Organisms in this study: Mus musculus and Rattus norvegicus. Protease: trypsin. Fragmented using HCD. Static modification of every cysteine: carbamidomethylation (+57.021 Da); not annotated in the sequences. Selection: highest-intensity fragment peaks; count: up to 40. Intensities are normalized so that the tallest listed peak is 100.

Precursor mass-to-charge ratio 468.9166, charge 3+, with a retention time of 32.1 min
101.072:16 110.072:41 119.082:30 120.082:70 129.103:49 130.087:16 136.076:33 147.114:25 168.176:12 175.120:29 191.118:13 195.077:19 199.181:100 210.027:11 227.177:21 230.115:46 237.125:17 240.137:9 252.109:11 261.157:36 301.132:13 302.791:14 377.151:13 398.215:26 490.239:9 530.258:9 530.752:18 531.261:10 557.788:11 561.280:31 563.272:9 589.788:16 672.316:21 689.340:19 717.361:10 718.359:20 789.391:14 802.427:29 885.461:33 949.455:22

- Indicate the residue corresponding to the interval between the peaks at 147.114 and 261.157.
  The residue matching the gap of 114.043 is asparagine (N), residue mass 114.043.

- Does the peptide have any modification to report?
  Yes. Modification(s): oxidation on M5.

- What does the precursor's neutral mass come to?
  (m/z − 1.00728) × 3 = 1403.728 Da.

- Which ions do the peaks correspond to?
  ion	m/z
y1 +K	147.11
y2 +N	261.16
y3 +H	398.22
y4 +Y	561.28
y5 +Q	689.34
y6 +L	802.43
y7 +M(ox)	949.46
y9++ +TQ	589.79
b2 +II	227.18
y1-H2O	129.10
y1-NH3	130.09
y5-NH3	672.32
y7-CH4SO	885.46
y8-NH3++	530.75
y9-CH4SO++	557.79
a2	199.18
int(TQ)	230.12
int(HN)	252.11
int(YH)	301.13
int(TQM(ox))	377.15
int(ITQM(ox))	490.24
imm. Q	101.07
imm. H	110.07
imm. Y	136.08

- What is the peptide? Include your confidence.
  1. IITQM(ox)LQYHNK (99%)

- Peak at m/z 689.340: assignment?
  m/z 689.340 corresponds to y5, i.e. the last 5 residues (QYHNK), charge 1+.

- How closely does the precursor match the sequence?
  Theoretical m/z = 468.9150, thus error = +3.4 ppm.